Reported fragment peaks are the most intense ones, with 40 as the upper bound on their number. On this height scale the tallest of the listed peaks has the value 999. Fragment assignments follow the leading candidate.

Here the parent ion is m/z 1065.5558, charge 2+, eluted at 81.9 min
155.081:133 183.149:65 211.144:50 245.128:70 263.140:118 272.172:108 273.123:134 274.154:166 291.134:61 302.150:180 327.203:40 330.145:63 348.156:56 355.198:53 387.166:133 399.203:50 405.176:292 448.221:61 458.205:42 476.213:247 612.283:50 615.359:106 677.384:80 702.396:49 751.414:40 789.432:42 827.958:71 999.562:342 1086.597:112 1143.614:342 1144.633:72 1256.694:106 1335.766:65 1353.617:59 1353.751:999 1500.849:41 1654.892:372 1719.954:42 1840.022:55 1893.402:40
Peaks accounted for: {"int PG": 155.08, "int PL-CO": 183.15, "int PL": 211.14, "int FP": 245.13, "a2": 263.14, "y2": 272.17, "b2-H2O": 273.12, "b2": 291.13, "int PGF": 302.15, "b3-H2O": 330.15, "b3": 348.16, "int PLGS": 355.20, "b4-H2O": 387.17, "int PGFP": 399.20, "b4": 405.18, "a5": 448.22, "b5-H2O": 458.21, "b5": 476.21, "b7-H2O": 612.28, "y5": 615.36, "y13^2": 677.38, "y6": 702.40, "y7": 789.43, "y16^2": 827.96, "y9": 999.56, "y10": 1086.60, "y11": 1143.61, "y12": 1256.69, "y13": 1353.75, "y16": 1654.89}
Hits:
1) (+42.01)-TFGGAPGFPLGSPLSSPVFPR [secure]
Modified residues: acetylation on the N-terminus; Formula: C101H148N24O27; Calculated monoisotopic mass: 2129.0946 Da; Precursor error: +1.2 ppm; Protein match: Desmin (DES, P17661); Location: 17-37; Organism: Homo sapiens; Measured neutral mass: 2129.097 Da; Order not fixed by the main ion series: T1-F2, P6-F8, P13-L14, P17-F19, P20-R21

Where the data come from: The sample derives from Homo sapiens. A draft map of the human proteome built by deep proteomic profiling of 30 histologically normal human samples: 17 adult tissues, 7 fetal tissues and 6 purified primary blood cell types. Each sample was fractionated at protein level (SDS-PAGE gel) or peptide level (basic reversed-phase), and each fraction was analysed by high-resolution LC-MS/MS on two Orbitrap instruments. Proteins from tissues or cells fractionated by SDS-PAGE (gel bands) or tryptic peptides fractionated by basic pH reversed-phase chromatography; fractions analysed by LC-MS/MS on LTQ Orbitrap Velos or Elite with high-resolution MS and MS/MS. Recorded for this sample: clinical group: histologically normal; time: adult; material: rectum; extract: SDS-PAGE gel protein fractionation; method: gel fractionation, LTQ Orbitrap Elite; fraction: 16. Proteolysis was carried out with trypsin. Fragmentation mode: HCD.